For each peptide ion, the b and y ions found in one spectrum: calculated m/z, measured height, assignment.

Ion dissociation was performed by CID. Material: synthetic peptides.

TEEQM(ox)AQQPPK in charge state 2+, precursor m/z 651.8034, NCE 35
231.098 | 4 b2
244.166 | 10 y2
299.171 | 1 y5^2+
334.690 | 1 y6^2+
341.218 | 100 y3
360.140 | 4 b3
408.208 | 1 y7^2+
469.277 | 15 y4
472.237 | 4 y8^2+
488.199 | 3 b4
536.758 | 20 y9^2+
597.336 | 10 y5
601.280 | 1 y10^2+
635.234 | 8 b5
668.373 | 14 y6
706.271 | 5 b6
815.408 | 14 y7
834.330 | 13 b7
943.467 | 10 y8
962.388 | 74 b8
1059.441 | 3 b9
1072.509 | 11 y9
1156.494 | 1 b10
1201.552 | 1 y10

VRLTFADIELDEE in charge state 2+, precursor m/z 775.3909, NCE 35
256.177 | 3 b2
277.103 | 6 y2
369.261 | 2 b3
392.130 | 16 y3
402.224 | 1 b7^2+
470.309 | 10 b4
505.214 | 22 y4
523.287 | 6 b9^2+
579.830 | 7 b10^2+
617.377 | 19 b5
634.257 | 36 y5
637.343 | 26 b11^2+
688.414 | 34 b6
701.864 | 86 b12^2+
725.857 | 1 y12^2+
747.341 | 19 y6
803.441 | 32 b7
862.368 | 7 y7
916.525 | 100 b8
933.405 | 12 y8
1045.568 | 81 b9
1080.473 | 8 y9
1158.652 | 82 b10
1181.521 | 3 y10
1273.679 | 47 b11
1294.605 | 4 y11
1402.721 | 8 b12

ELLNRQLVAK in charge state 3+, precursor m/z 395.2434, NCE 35
147.113 | 2 y1
159.113 | 1 y3^2+
215.655 | 3 y4^2+
218.150 | 6 y2
243.134 | 1 b2
279.684 | 1 y5^2+
313.685 | 3 b5^2+
317.218 | 38 y3
356.218 | 1 b3
357.735 | 31 y6^2+
414.756 | 100 y7^2+
430.302 | 18 y4
434.256 | 1 b7^2+
470.261 | 3 b4
471.298 | 15 y8^2+
519.309 | 1 b9^2+
527.840 | 1 y9^2+
558.361 | 5 y5
626.362 | 1 b5
714.462 | 1 y6
754.421 | 1 b6
867.505 | 1 b7

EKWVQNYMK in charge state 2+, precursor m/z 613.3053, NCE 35
258.145 | 8 b2
272.150 | 1 b4^2+
278.133 | 5 y4^2+
278.153 | 5 y2
336.179 | 1 b5^2+
342.163 | 1 y5^2+
393.201 | 1 b6^2+
441.217 | 7 y3
444.224 | 18 b3
484.737 | 7 y7^2+
540.253 | 4 b8^2+
543.293 | 9 b4
548.784 | 23 y8^2+
555.260 | 23 y4
671.351 | 2 b5
683.318 | 48 y5
782.387 | 51 y6
785.394 | 2 b6
948.457 | 3 b7
968.466 | 100 y7
1079.498 | 9 b8
1096.561 | 1 y8

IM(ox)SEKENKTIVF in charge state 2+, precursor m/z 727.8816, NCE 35
261.127 | 6 b2
265.155 | 5 y2
348.159 | 2 b3
361.216 | 1 y6^2+
367.673 | 1 b6^2+
378.239 | 1 y3
424.695 | 1 b7^2+
477.201 | 4 b4
479.286 | 2 y4
554.306 | 2 y9^2+
595.808 | 55 b10^2+
597.822 | 3 y10^2+
605.296 | 4 b5
607.381 | 2 y5
645.342 | 100 b11^2+
671.340 | 5 y11^2+
721.424 | 1 y6
734.339 | 4 b6
848.382 | 7 b7
850.467 | 4 y7
976.477 | 13 b8
978.562 | 8 y8
1077.525 | 5 b9
1107.604 | 1 y9
1190.609 | 13 b10
1194.636 | 9 y10
1289.677 | 1 b11
1341.672 | 1 y11

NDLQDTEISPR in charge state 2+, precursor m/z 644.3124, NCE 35
230.077 | 11 b2
272.172 | 25 y2
343.161 | 48 b3
359.204 | 100 y3
409.206 | 1 y7^2+
471.220 | 16 b4
472.288 | 28 y4
473.235 | 8 y8^2+
529.777 | 13 y9^2+
586.247 | 12 b5
587.291 | 8 y10^2+
601.330 | 20 y5
687.294 | 9 b6
702.378 | 22 y6
816.337 | 15 b7
817.405 | 63 y7
929.421 | 63 b8
945.464 | 66 y8
1016.453 | 22 b9
1058.548 | 15 y9
1113.506 | 1 b10

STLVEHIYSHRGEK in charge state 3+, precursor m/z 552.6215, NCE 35
167.092 | 1 y3^2+
189.087 | 5 b2
245.143 | 1 y4^2+
276.155 | 1 y2
302.171 | 3 b3
333.177 | 1 y3
334.174 | 1 b6^2+
357.188 | 2 y6^2+
401.239 | 2 b4
438.720 | 3 y7^2+
472.248 | 1 b8^2+
489.278 | 2 y4
530.282 | 2 b5
563.791 | 8 y9^2+
584.293 | 1 b10^2+
626.337 | 1 y5
628.313 | 27 y10^2+
662.344 | 1 b11^2+
667.341 | 1 b6
677.847 | 66 y11^2+
713.369 | 2 y6
734.389 | 100 y12^2+
755.376 | 7 b13^2+
780.425 | 6 b7
784.913 | 3 y13^2+
876.432 | 2 y7
943.488 | 1 b8
989.516 | 1 y8
1030.520 | 1 b9
1126.575 | 1 y9
1167.579 | 1 b10

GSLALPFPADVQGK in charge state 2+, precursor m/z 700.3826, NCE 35
204.134 | 1 y2
258.145 | 1 b3
329.182 | 6 b4
332.193 | 1 y3
357.693 | 1 y7^2+
431.227 | 1 y8^2+
431.261 | 1 y4
442.266 | 22 b5
479.753 | 3 y9^2+
536.295 | 6 y10^2+
539.319 | 1 b6
546.288 | 1 y5
571.814 | 1 y11^2+
617.325 | 1 y6
628.356 | 1 y12^2+
671.872 | 1 y13^2+
686.387 | 4 b7
714.378 | 7 y7
783.440 | 1 b8
854.477 | 1 b9
861.446 | 2 y8
958.499 | 100 y9
969.504 | 1 b10
1068.572 | 1 b11
1071.583 | 6 y10
1142.620 | 1 y11
1196.631 | 1 b12
1253.652 | 1 b13
1255.704 | 1 y12

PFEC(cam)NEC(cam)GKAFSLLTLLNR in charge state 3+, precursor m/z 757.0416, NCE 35
245.128 | 7 b2
258.169 | 1 y4^2+
289.162 | 6 y2
365.235 | 1 y6^2+
374.171 | 13 b3
402.246 | 22 y3
421.777 | 1 y7^2+
465.293 | 1 y8^2+
515.330 | 30 y4
534.202 | 7 b4
561.721 | 3 b9^2+
574.345 | 2 y10^2+
597.239 | 19 b10^2+
616.378 | 96 y5
638.393 | 2 y11^2+
648.245 | 7 b5
666.904 | 6 y12^2+
670.774 | 14 b11^2+
714.290 | 7 b12^2+
729.462 | 77 y6
746.919 | 23 y13^2+
770.832 | 8 b13^2+
777.287 | 16 b6
811.440 | 5 y14^2+
827.374 | 20 b14^2+
842.546 | 29 y7
877.897 | 19 b15^2+
929.578 | 47 y8
934.440 | 11 b16^2+
937.318 | 13 b7
948.477 | 21 y16^2+
990.982 | 8 b17^2+
994.339 | 9 b8
1012.998 | 100 y17^2+
1048.003 | 6 b18^2+
1076.646 | 28 y9
1086.532 | 31 y18^2+
1122.434 | 12 b9
1147.683 | 17 y10
1193.471 | 7 b10
1332.800 | 1 y12
1340.540 | 4 b11
1427.572 | 1 b12
1492.830 | 1 y13
1540.656 | 2 b13
1653.740 | 1 b14

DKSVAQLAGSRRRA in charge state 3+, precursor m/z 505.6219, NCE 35
166.084 | 1 b3^2+
244.129 | 6 b2
246.156 | 1 y2
251.137 | 1 b5^2+
315.166 | 1 b6^2+
323.199 | 1 y5^2+
331.161 | 2 b3
371.708 | 2 b7^2+
387.228 | 1 y7^2+
402.257 | 1 y3
407.227 | 1 b8^2+
430.230 | 2 b4
435.738 | 1 b9^2+
443.770 | 3 y8^2+
479.254 | 4 b10^2+
501.267 | 1 b5
543.318 | 17 y10^2+
557.304 | 1 b11^2+
558.358 | 1 y4
592.852 | 25 y11^2+
629.325 | 1 b6
635.355 | 4 b12^2+
636.368 | 100 y12^2+
645.390 | 1 y5
700.416 | 1 y13^2+
702.412 | 1 y6
713.405 | 4 b13^2+
742.409 | 1 b7
773.449 | 1 y7
813.446 | 1 b8
870.468 | 1 b9
957.500 | 1 b10
1113.601 | 1 b11

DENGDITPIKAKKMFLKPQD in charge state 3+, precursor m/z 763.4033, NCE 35
244.129 | 2 y4^2+
245.077 | 5 b2
262.103 | 1 y2
359.120 | 25 b3
359.156 | 25 y3
374.205 | 1 y6^2+
416.141 | 3 b4
439.726 | 1 y7^2+
487.251 | 8 y4
503.773 | 9 y8^2+
531.168 | 9 b5
542.269 | 1 b10^2+
567.821 | 2 y9^2+
577.788 | 1 b11^2+
600.335 | 7 y5
603.339 | 5 y10^2+
641.836 | 4 b12^2+
644.252 | 13 b6
667.387 | 5 y11^2+
705.883 | 12 b13^2+
723.929 | 3 y12^2+
745.300 | 9 b7
747.404 | 14 y6
771.403 | 4 b14^2+
772.455 | 29 y13^2+
822.979 | 69 y14^2+
842.353 | 1 b8
844.937 | 5 b15^2+
878.444 | 27 y7
879.521 | 74 y15^2+
901.479 | 13 b16^2+
937.034 | 28 y16^2+
955.437 | 3 b9
965.527 | 100 b17^2+
965.545 | 100 y17^2+
1006.539 | 14 y8
1014.053 | 11 b18^2+
1022.567 | 56 y18^2+
1078.083 | 2 b19^2+
1083.532 | 2 b10
1134.634 | 2 y9
1154.569 | 3 b11
1205.671 | 2 y10
1282.664 | 7 b12
1333.766 | 1 y11
1410.759 | 1 b13
1446.850 | 1 y12
1541.799 | 1 b14
1543.903 | 1 y13
1688.868 | 1 b15
1801.952 | 1 b16

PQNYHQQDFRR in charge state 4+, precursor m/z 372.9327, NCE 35
166.114 | 1 y2^2+
175.119 | 4 y1
198.443 | 1 y4^3+
226.119 | 1 b2
239.648 | 100 y3^2+
297.161 | 1 y4^2+
320.646 | 1 b5^2+
329.502 | 1 y7^3+
331.220 | 1 y2
340.162 | 1 b3
361.191 | 1 y5^2+
383.856 | 1 y8^3+
384.675 | 1 b6^2+
421.871 | 1 y9^3+
425.220 | 3 y6^2+
448.704 | 1 b7^2+
464.557 | 1 y10^3+
478.288 | 1 y3
493.749 | 1 y7^2+
503.225 | 1 b4
506.218 | 61 b8^2+
593.315 | 1 y4
640.284 | 1 b5
768.342 | 1 b6

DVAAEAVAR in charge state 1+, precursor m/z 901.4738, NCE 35
286.140 | 2 b3
345.224 | 1 y3
357.177 | 3 b4
416.262 | 22 y4
486.219 | 4 b5
545.304 | 1 y5
557.257 | 13 b6
616.341 | 2 y6
656.325 | 5 b7
687.378 | 4 y7
727.362 | 1 b8
786.447 | 100 y8